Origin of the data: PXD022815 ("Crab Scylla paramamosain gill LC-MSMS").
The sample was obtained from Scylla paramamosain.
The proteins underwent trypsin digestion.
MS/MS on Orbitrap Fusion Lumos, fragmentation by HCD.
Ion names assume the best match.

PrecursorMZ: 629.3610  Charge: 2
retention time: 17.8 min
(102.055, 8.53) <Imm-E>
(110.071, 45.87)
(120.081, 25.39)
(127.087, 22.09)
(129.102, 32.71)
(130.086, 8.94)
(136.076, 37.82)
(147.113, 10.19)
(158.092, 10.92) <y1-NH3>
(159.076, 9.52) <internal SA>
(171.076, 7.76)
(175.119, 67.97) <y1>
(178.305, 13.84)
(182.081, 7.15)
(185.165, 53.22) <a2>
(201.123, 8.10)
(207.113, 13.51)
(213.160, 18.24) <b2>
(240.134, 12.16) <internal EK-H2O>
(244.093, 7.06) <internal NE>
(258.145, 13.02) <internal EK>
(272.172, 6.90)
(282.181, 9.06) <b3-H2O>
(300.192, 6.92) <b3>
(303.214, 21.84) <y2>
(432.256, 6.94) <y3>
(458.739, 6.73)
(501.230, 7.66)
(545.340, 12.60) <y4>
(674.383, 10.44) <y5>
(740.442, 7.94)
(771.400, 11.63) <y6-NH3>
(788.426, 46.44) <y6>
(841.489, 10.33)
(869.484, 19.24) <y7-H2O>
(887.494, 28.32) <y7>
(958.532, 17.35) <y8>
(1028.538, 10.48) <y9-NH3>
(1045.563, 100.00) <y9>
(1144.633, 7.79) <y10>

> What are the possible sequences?
LVSAVNEIEKR (0.99)

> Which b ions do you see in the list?
b2 and b3.